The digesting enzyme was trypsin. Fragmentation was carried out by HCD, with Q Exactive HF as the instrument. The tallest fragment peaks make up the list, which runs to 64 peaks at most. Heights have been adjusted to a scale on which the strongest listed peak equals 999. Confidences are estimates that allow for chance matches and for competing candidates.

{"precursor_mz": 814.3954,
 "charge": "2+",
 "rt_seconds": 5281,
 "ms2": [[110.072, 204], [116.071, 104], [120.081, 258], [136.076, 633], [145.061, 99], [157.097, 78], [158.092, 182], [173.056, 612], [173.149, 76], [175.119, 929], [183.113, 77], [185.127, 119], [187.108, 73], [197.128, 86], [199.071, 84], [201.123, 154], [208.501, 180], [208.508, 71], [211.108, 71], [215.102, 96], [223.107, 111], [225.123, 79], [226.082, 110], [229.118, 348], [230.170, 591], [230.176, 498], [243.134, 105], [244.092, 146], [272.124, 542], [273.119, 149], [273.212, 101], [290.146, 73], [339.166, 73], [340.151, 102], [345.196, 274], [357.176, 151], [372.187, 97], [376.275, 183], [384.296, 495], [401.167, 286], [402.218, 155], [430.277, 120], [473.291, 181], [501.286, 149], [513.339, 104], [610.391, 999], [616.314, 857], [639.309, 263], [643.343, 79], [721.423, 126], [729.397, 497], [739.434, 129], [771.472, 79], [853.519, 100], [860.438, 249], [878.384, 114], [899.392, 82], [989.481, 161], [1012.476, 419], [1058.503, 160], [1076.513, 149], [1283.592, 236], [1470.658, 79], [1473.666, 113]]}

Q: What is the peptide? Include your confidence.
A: [TMT6plex]-DGVDLMESYVDR
Confidence in the match: 99%

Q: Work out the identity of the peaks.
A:
* 175.119 = y1
* 616.314 = b4
* 136.076 = immonium Y
* 230.170 = cleaved tag
* 272.124 = internal GVD
* 729.397 = b5
* 1012.476 = y8
* 229.118 = internal DL
* 345.196 = b1
* 639.309 = y5
* 860.438 = b6
* 1283.592 = y11
* 158.092 = y1-NH3
* 473.291 = a3
* 989.481 = b7
* 1058.503 = b8-H2O
* 402.218 = b2
* 201.123 = internal DL-CO
* 273.119 = y2-NH3
* 501.286 = b3
* 1076.513 = b8
* 372.187 = y3-NH3
* 215.102 = internal VD
* 899.392 = y7
* 157.097 = internal GV
* 187.108 = internal VD-CO
* 290.146 = y2

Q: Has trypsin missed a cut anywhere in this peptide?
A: No site was missed.

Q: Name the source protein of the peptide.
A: GATOR2 complex protein MIOS (MIOS, Q9NXC5), residues 657 to 668.

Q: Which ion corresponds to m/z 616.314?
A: The m/z 616.314 peak is b4, meaning the first 4 residues (DGVD), charge 1+.